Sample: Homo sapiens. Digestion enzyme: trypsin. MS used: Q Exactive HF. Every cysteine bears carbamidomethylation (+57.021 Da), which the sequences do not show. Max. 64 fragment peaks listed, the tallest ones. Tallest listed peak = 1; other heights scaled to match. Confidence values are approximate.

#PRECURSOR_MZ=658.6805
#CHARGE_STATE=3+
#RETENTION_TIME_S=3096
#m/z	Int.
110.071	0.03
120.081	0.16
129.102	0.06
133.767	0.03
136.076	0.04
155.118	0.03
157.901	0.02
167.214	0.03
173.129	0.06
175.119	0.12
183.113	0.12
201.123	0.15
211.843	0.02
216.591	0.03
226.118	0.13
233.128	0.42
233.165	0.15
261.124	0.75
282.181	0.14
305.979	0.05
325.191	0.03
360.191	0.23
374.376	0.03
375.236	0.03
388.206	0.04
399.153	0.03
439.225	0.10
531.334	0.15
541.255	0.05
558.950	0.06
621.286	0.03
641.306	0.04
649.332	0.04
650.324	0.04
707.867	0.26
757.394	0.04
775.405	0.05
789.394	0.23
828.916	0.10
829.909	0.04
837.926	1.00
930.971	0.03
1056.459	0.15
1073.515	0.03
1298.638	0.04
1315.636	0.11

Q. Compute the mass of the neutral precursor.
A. 1973.020 Da, the result of (m/z minus 1.00728) times 3.

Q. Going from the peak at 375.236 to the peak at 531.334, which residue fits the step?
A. With a residue mass of 156.101, arginine (R) matches the gap of 156.098.

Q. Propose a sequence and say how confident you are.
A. {"LSVPYVPQVTDEDRLSR": "99%"}

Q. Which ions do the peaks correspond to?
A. 175.119 y_1 | 375.236 y_3 | 531.334 y_4 | 775.405 y_6 | 388.206 y_6 2+ | 707.867 y_12 2+ | 789.394 y_13 2+ | 837.926 y_14 2+ | 558.950 y_14 3+ | 930.971 y_16 2+ | 201.123 b_2 | 757.394 y_6-H2O | 1073.515 y_9-NH3 | 1298.638 y_11-NH3 | 649.332 y_11-H2O 2+ | 828.916 y_14-H2O 2+ | 183.113 b_2-H2O | 282.181 b_3-H2O | 173.129 a_2 | 226.118 int PQ | 233.128 int PY-CO | 261.124 int PY | 360.191 int VPY | 136.076 imm Y